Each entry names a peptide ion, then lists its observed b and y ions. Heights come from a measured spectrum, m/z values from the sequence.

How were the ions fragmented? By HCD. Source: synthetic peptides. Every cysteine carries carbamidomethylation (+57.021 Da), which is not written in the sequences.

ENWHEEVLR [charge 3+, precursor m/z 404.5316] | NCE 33
{175.1190, 100} y1 | {288.2030, 90} y2 | {387.2714, 45} y3 | {391.7114, 48} y6^2 | {413.1617, 4} b6^2 | {484.7511, 4} y7^2
{516.3140, 34} y4 | {645.3566, 75} y5 | {782.4155, 30} y6

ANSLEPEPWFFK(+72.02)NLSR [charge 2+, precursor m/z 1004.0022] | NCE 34
{175.1190, 9} y1 | {186.0873, 18} b2 | {262.1510, 5} y2 | {273.1194, 29} b3 | {375.2350, 3} y3 | {386.2034, 5} b4
{489.2780, 8} y4 | {515.2460, 4} b5 | {585.3087, 1} y8^2 | {633.8351, 10} y9^2 | {689.3940, 9} y5 | {741.3414, 1} b7
{746.8828, 2} y11^2 | {836.4625, 17} y6 | {968.4836, 2} y15^2 | {983.5309, 25} y7 | {1169.6102, 8} y8 | {1266.6630, 64} y9
{1395.7056, 5} y10 | {1492.7583, 100} y11 | {1621.8009, 11} y12

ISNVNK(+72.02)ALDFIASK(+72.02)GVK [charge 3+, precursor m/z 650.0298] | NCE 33
{147.1128, 22} y1 | {201.1234, 12} b2 | {246.1812, 4} y2 | {303.2027, 19} y3 | {315.1663, 22} b3 | {364.7005, 25} b6^2
{400.2191, 4} b7^2 | {414.2347, 10} b4 | {503.3188, 12} y4 | {528.2776, 15} b5 | {590.3508, 37} y5 | {661.3879, 100} y6
{728.3937, 17} b6 | {774.4720, 34} y7 | {799.4308, 26} b7 | {921.5404, 25} y8 | {1027.5419, 19} b9 | {1036.5674, 29} y9
{1149.6514, 8} y10 | {1174.6102, 8} b10 | {1220.6885, 4} y11

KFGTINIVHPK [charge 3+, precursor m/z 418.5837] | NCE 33
{147.1128, 17} y1 | {191.1159, 2} y3^2 | {240.6501, 2} y4^2 | {244.1656, 100} y2 | {276.1707, 5} b2 | {297.1921, 1} y5^2
{333.1921, 5} b3 | {381.2245, 30} y3 | {434.2398, 30} b4 | {437.2633, 2} b8^2 | {480.2929, 29} y4 | {547.3239, 16} b5
{563.3244, 1} y10^2 | {593.3770, 18} y5 | {661.3668, 17} b6 | {707.4199, 16} y6 | {774.4509, 3} b7 | {820.5040, 2} y7